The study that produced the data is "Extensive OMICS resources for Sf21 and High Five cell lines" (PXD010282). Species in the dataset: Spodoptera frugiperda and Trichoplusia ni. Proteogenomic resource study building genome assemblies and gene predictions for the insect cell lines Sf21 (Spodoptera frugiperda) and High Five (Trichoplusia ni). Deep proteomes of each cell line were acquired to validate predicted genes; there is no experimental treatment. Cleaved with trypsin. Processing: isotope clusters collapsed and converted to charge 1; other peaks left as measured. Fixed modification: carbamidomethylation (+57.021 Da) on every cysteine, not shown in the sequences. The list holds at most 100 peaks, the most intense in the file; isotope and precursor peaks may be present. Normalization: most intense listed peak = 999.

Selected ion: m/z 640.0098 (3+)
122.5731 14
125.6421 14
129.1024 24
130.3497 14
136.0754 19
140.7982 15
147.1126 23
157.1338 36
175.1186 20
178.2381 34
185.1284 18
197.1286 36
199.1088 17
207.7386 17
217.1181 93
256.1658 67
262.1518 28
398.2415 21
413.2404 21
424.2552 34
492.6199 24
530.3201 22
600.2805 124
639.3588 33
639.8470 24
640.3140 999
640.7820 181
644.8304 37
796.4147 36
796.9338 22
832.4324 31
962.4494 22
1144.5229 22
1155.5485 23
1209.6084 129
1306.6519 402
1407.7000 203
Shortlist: {"ALAAALTPPPASPDDAQRR": "99%"}
Mods: none
Calculated mass: 1917.0068 Da
Error: +0.4 ppm
Matched intensity: 35%
Cleavages seen: 9 of 18
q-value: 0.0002
Source protein: Glutathione hydrolase 7-like (LOC113493097, A0A7E5VEK6)
Organism: Trichoplusia ni
Assignments: 1306.6519 y_12 | 1407.7000 y_13 | 1209.6084 y_11 | 256.1658 b_3 | 644.8304 y_12-H2O²⁺ | 796.4147 y_15²⁺ | 157.1338 a_2 | 530.3201 y_4 | 398.2415 b_5 | 175.1186 y_1 | 185.1284 b_2 | 199.1088 TP internal